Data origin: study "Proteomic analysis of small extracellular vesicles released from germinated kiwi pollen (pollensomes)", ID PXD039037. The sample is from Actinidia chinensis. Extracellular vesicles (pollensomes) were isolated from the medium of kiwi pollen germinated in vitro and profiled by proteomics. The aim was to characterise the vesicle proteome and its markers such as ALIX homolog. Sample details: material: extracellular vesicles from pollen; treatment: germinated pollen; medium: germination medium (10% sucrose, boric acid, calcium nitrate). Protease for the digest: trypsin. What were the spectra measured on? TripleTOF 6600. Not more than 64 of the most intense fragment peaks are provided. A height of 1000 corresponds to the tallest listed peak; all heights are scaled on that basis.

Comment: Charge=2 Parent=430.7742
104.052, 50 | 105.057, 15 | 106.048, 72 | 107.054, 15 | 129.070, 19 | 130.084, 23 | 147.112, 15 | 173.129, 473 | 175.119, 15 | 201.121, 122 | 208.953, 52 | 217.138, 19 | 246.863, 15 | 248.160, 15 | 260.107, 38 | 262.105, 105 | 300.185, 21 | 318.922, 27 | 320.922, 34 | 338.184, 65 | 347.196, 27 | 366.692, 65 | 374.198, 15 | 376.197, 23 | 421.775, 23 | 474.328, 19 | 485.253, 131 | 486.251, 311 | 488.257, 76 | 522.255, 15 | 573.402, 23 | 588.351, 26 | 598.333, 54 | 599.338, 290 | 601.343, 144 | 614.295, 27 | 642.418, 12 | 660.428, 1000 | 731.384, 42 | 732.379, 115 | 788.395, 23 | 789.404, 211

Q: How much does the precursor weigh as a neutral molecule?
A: In daltons, 859.534, from (m/z − 1.00728) × 2.

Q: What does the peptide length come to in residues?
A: Residue count: 8.

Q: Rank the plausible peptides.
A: SISVLLTK
Probability: 98%
Other contenders: -

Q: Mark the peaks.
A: 130.084 (y1-NH3); 147.112 (y1); 173.129 (a2); 201.121 (b2); 248.160 (y2); 421.775 (precursor-H2O++); 474.328 (y4); 573.402 (y5); 642.418 (y6-H2O); 660.428 (y6)

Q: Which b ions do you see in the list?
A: b2.

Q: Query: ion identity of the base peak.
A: The peak at m/z 660.428 is assigned to y6, which represents the last 6 residues (SVLLTK), charge 1+.

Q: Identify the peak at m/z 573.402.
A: The peak at m/z 573.402 is y5: the last 5 residues (VLLTK), charge 1+.